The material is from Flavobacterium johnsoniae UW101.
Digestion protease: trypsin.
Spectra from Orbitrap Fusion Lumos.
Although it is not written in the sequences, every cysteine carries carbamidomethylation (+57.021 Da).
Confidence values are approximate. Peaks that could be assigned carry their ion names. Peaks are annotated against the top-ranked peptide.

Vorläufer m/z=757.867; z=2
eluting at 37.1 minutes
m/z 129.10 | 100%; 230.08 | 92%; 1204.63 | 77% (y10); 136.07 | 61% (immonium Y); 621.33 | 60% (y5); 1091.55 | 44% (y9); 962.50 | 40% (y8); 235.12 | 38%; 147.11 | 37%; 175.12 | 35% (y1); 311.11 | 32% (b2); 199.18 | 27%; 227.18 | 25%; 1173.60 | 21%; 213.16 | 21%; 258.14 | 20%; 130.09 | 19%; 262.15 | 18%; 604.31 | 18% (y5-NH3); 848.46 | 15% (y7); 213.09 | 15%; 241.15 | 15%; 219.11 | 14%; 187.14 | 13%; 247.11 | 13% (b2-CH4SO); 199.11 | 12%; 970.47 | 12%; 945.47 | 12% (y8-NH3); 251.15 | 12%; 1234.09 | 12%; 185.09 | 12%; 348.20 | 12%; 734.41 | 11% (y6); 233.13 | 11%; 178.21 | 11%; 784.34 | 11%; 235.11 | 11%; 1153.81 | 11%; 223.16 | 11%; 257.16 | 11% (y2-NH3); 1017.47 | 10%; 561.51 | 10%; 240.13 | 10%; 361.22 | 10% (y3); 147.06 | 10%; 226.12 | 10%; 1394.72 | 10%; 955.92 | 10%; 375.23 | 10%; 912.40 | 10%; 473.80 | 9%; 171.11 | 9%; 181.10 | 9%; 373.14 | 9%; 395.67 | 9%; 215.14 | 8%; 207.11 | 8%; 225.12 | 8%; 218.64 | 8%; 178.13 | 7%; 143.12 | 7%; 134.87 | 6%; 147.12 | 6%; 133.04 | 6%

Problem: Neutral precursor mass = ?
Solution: The neutral mass is 1513.719 Da, from (m/z − 1.00728) × 2.

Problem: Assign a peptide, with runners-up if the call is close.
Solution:
#1 YM(+15.99)LENNLPYSVR - 0.99

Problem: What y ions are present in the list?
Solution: y1, y3, y5, y6, y7, y8, y9 and y10.

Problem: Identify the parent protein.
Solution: Candidate polysaccharide-forming beta-glycosyltransferase Glycosyltransferase family 2 (Fjoh_3921, A5FCY6), residues 295 to 306.

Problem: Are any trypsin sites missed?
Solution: Count: 0.